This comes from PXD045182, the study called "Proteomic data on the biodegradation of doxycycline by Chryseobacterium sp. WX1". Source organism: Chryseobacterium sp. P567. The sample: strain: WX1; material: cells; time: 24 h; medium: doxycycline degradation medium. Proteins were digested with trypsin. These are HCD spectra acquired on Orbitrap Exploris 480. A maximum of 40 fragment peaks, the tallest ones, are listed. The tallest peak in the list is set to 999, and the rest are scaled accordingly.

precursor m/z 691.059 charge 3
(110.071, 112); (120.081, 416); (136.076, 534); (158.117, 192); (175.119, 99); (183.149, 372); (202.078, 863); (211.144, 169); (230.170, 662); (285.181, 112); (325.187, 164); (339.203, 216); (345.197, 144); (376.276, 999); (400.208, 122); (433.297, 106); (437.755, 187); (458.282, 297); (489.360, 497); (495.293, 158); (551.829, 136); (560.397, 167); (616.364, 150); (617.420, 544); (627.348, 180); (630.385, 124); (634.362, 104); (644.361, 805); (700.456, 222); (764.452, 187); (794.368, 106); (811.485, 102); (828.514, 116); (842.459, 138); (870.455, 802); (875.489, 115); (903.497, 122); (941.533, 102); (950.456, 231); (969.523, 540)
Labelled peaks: 376.28 (y1 +K[TMT6plex]) | 489.36 (y2 +I) | 560.40 (y3 +A) | 617.42 (y4 +G) | 764.45 (y5 +M[Oxidation]) | 551.83 (y8^2 +PIQ) | 345.20 (b1 +[TMT6plex]-D) | 458.28 (b2 +L) | 644.36 (b3 +W) | 870.46 (b5 +PE) | 969.52 (b6 +V) | 700.46 (y5-CH4SO) | 828.51 (y6-CH4SO) | 875.49 (y6-NH3) | 616.36 (a3) | 842.46 (a5) | 941.53 (a6) | 183.15 (int. PI-CO) | 211.14 (int. PI) | 339.20 (int. PIQ) | 230.17 (whole tag)
Peptide candidates:
1) [TMT6plex]-DLWPEVPIQM[Oxidation]GAIK[TMT6plex]	near certain, 99%
Calculated monoisotopic mass: 2070.1589 Da; Explained intensity: 65%